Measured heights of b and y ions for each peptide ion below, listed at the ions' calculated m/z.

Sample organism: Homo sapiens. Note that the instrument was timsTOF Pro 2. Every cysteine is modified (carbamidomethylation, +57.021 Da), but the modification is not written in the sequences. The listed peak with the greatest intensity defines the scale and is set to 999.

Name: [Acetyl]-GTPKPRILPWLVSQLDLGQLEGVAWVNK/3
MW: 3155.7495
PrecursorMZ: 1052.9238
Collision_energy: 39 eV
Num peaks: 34
261.16 784 y2
360.22 792 y3
546.30 718 y4
594.85 740 b10 2+
617.34 688 y5
651.39 836 b11 2+
700.92 770 b12 2+
744.44 444 b13 2+
773.43 814 y7
808.47 799 b14 2+
835.45 940 y15 2+
865.01 651 b15 2+
878.97 659 y16 2+
902.47 296 y8
905.56 511 b8
922.53 999 b16 2+
928.50 955 y17 2+
979.07 584 b17 2+
1007.58 548 b18 2+
1015.56 340 y9
1071.61 481 b19 2+
1128.15 599 b20 2+
1143.62 525 y10
1183.15 348 y21 2+
1192.67 592 b21 2+
1200.64 437 y11
1270.72 548 b23 2+
1301.77 392 b11
1306.23 385 b24 2+
1399.27 792 b25 2+
1428.75 674 y13
1448.81 577 b26 2+
1505.83 74 b27 2+
1541.83 200 y14

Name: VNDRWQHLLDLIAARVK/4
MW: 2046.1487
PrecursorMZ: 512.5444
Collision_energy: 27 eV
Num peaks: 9
525.27 253 b8 2+
544.36 112 y5
581.81 407 b9 2+
639.32 999 b10 2+
695.86 253 b11 2+
787.93 321 b13 2+
799.38 188 b6
885.55 128 y8
1049.53 133 b8

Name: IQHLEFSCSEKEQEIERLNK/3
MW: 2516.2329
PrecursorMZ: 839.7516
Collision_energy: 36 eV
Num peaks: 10
379.21 464 b3
492.29 477 b4
579.81 638 y9 2+
831.91 999 y13 2+
875.43 290 y14 2+
901.51 367 y7
1070.02 374 y17 2+
1138.55 760 y18 2+
1158.61 503 y9
1286.71 432 y10

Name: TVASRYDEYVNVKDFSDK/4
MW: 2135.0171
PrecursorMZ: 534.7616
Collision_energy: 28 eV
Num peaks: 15
349.17 519 y3
397.20 495 b7 2+
476.74 643 y8 2+
496.24 307 y4
526.27 572 y9 2+
607.81 413 y10 2+
611.27 586 y5
729.84 639 y12 2+
739.36 932 y6
793.38 53 b7
838.43 495 y7
889.42 269 y14 2+
922.43 298 b8
952.47 999 y8
1051.54 245 y9

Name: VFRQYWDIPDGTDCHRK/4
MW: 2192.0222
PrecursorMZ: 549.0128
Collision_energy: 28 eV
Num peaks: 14
494.72 331 y8 2+
498.24 359 b7 2+
531.30 275 b4
543.24 999 y9 2+
599.79 368 y10 2+
657.30 300 y11 2+
694.37 237 b5
715.33 272 y5
873.40 331 y7
880.45 265 b6
988.43 125 y8
995.47 328 b7
1085.48 153 y9
1108.56 128 b8

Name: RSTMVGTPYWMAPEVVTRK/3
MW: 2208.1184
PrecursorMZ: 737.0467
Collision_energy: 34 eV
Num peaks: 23
303.21 99 y2
414.75 775 y7 2+
450.27 780 y8 2+
476.23 395 b4
497.24 338 b9 2+
503.33 323 y4
575.30 515 b5
590.28 635 b10 2+
602.40 370 y5
608.83 609 y10 2+
632.32 463 b6
655.80 578 b11 2+
691.32 458 b12 2+
731.44 307 y6
733.37 827 b7
738.89 588 y12 2+
828.49 999 y7
899.53 323 y8
993.48 255 b9
1030.57 442 y9
1179.56 328 b10
1216.65 354 y10
1381.64 250 b12

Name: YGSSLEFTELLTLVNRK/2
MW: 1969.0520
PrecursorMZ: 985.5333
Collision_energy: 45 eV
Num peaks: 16
417.26 316 y3
508.24 310 b5
516.33 719 y4
629.41 543 y5
637.28 305 b6
730.46 999 y6
784.35 409 b7
843.54 290 y7
956.63 342 y8
1014.44 347 b9
1085.67 290 y9
1186.72 155 y10
1240.61 274 b11
1333.78 466 y11
1462.83 269 y12
1553.81 347 b14

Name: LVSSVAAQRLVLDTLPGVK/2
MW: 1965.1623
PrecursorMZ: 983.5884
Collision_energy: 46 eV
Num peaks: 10
303.20 999 y3
387.22 440 b4
400.26 559 y4
614.39 703 y6
729.41 480 y7
912.53 248 b9
1124.68 320 b11
1237.76 431 b12
1352.79 408 b13
1566.92 168 b15

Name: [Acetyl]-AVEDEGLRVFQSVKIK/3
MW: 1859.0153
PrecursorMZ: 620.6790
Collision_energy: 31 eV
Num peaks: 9
457.19 332 b4
487.36 314 y4
552.85 707 y9 2+
574.39 37 y5
637.90 357 y11 2+
702.42 264 y12 2+
759.94 999 y13 2+
824.46 246 y14 2+
873.99 430 y15 2+

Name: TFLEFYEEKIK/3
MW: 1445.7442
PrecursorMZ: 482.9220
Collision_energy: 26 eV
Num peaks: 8
388.29 559 y3
543.28 999 y8 2+
599.82 927 y9 2+
646.38 716 y5
809.44 427 y6
956.51 277 y7
1085.55 488 y8
1198.64 247 y9

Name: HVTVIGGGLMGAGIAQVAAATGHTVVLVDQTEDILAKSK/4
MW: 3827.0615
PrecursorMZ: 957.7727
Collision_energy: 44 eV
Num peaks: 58
338.18 606 b3
361.20 459 b8 2+
362.24 309 y3
417.75 397 b9 2+
433.28 257 y4
437.25 441 b4
483.27 341 b10 2+
511.78 620 b11 2+
546.36 316 y5
547.29 893 b12 2+
550.33 613 b5
575.81 834 b13 2+
607.36 485 b6
624.33 441 y11 2+
632.35 999 b14 2+
659.45 309 y6
664.38 242 b7
667.87 400 b15 2+
721.40 400 b8
730.40 330 y13 2+
731.90 290 b16 2+
774.47 283 y7
779.94 386 y14 2+
781.43 838 b17 2+
816.95 198 b18 2+
834.48 444 b9
852.47 529 b19 2+
887.99 452 b20 2+
903.51 235 y8
938.51 132 b21 2+
948.53 246 y17 2+
965.52 140 b10
977.04 103 y18 2+
1004.56 283 y9
1022.55 173 b11
1027.56 261 y19 2+
1063.08 301 y20 2+
1093.58 584 b12
1098.60 360 y21 2+
1132.62 386 y10
1134.12 466 y22 2+
1135.61 463 b25 2+
1150.60 114 b13
1183.65 478 y23 2+
1185.14 360 b26 2+
1241.68 279 b27 2+
1247.65 349 y11
1247.68 323 y24 2+
1263.69 470 b14
1283.20 356 y25 2+
1291.22 264 b28 2+
1334.72 393 b15
1339.74 312 y26 2+
1348.73 206 b29 2+
1432.28 220 y29 2+
1462.78 191 b16
1497.80 154 y30 2+
1558.87 231 y14

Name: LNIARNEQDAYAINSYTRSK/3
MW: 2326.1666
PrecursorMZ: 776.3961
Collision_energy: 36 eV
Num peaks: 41
228.13 320 b2
341.22 257 b3
371.20 346 y6 2+
390.25 137 y3
406.22 292 b7 2+
428.22 676 y7 2+
470.25 275 b8 2+
484.76 422 y8 2+
491.29 292 y4
520.28 323 y9 2+
527.77 745 b9 2+
563.29 765 b10 2+
568.36 323 b5
601.81 102 y10 2+
637.33 579 y11 2+
644.82 956 b11 2+
654.36 305 y5
680.34 701 b12 2+
682.40 216 b6
694.84 254 y12 2+
736.88 275 b13 2+
741.39 496 y6
758.87 445 y13 2+
811.44 224 b7
823.39 290 y14 2+
837.42 186 b15 2+
855.43 999 y7
939.50 173 b8
968.52 310 y8
993.99 397 y17 2+
1039.55 524 y9
1050.53 404 y18 2+
1054.53 102 b9
1091.04 193 b19 2+
1125.56 94 b10
1202.62 193 y10
1273.65 132 y11
1288.63 170 b11
1359.67 442 b12
1388.68 244 y12
1472.75 117 b13